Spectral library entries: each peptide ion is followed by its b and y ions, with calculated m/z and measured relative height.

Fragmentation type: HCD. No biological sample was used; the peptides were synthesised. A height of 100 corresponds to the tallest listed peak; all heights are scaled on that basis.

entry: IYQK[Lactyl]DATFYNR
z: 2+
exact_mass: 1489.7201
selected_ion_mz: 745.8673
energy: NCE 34
msms:
  175.119: 22  # y1+
  277.155: 19  # b2+
  289.162: 13  # y2+
  405.213: 11  # b3+
  452.225: 25  # y3+
  543.764: 2  # y8++
  599.294: 53  # y4+
  605.329: 4  # b4+
  607.794: 3  # y9++
  700.341: 40  # y5+
  720.356: 3  # b5+
  771.378: 71  # y6+
  886.405: 100  # y7+
  1086.521: 99  # y8+
  1214.580: 58  # y9+
  1377.643: 11  # y10+

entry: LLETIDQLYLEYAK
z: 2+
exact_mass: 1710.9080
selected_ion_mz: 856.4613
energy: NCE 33
msms:
  147.113: 38  # y1+
  218.150: 23  # y2+
  227.175: 100  # b2+
  356.218: 21  # b3+
  381.213: 38  # y3+
  457.266: 16  # b4+
  510.256: 32  # y4+
  570.350: 3  # b5+
  623.340: 39  # y5+
  786.403: 47  # y6+
  813.435: 3  # b7+
  899.487: 25  # y7+
  1027.546: 18  # y8+
  1142.573: 71  # y9+
  1255.657: 25  # y10+
  1356.705: 29  # y11+
  1485.747: 27  # y12+
  1598.831: 4  # y13+

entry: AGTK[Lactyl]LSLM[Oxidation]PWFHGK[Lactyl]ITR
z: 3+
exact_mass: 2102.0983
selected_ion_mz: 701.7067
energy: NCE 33
msms:
  129.066: 3  # b2+
  175.119: 13  # y1+
  230.114: 5  # b3+
  272.160: 1  # b5++
  276.167: 4  # y2+
  389.251: 4  # y3+
  392.227: 9  # y6++
  430.230: 7  # b4+
  465.761: 5  # y7++
  543.314: 3  # b5+
  558.801: 7  # y8++
  589.367: 3  # y4+
  607.327: 74  # y9++
  630.346: 2  # b6+
  646.388: 32  # y5+
  680.845: 21  # y10++
  737.387: 8  # y11++
  780.903: 30  # y12++
  783.447: 42  # y6+
  837.445: 24  # y13++
  914.477: 3  # b15++
  930.516: 37  # y7+
  937.503: 4  # y14++
  1116.595: 13  # y8+
  1213.648: 100  # y9+
  1360.683: 4  # y10+
  1560.799: 1  # y12+

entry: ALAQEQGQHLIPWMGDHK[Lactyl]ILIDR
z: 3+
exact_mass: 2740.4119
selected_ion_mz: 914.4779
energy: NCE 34
msms:
  175.119: 70  # y1+
  185.128: 43  # b2+
  256.166: 17  # b3+
  290.146: 6  # y2+
  384.224: 5  # b4+
  403.230: 10  # y3+
  482.236: 5  # b9++
  483.790: 14  # y7++
  513.267: 8  # b5+
  516.314: 22  # y4+
  538.778: 5  # b10++
  569.814: 7  # y9++
  629.398: 25  # y5+
  635.335: 11  # y10++
  698.347: 5  # b7+
  728.374: 18  # y11++
  776.901: 70  # y12++
  829.514: 23  # y6+
  833.443: 6  # y13++
  958.514: 7  # y15++
  963.464: 23  # b9+
  966.573: 43  # y7+
  1076.548: 33  # b10+
  1081.600: 6  # y8+
  1138.621: 43  # y9+
  1179.605: 11  # y19++
  1189.632: 37  # b11+
  1243.634: 4  # y20++
  1269.662: 28  # y10+
  1455.741: 13  # y11+
  1552.794: 100  # y12+
  1665.878: 13  # y13+

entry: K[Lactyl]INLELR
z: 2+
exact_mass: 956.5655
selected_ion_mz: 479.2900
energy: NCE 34
msms:
  175.119: 15  # y1+
  288.203: 23  # y2+
  314.207: 5  # b2+
  417.246: 9  # y3+
  428.250: 4  # b3+
  530.330: 12  # y4+
  541.334: 2  # b4+
  644.373: 100  # y5+
  757.457: 34  # y6+

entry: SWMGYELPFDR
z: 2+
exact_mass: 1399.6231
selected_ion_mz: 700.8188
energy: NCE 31
msms:
  175.119: 68  # y1+
  274.119: 100  # b2+
  290.146: 3  # y2+
  462.181: 9  # b4+
  470.232: 3  # y7++
  534.267: 30  # y4+
  625.244: 1  # b5+
  647.351: 7  # y5+
  754.286: 6  # b6+
  776.394: 27  # y6+
  939.457: 8  # y7+
  996.479: 45  # y8+
  1127.519: 65  # y9+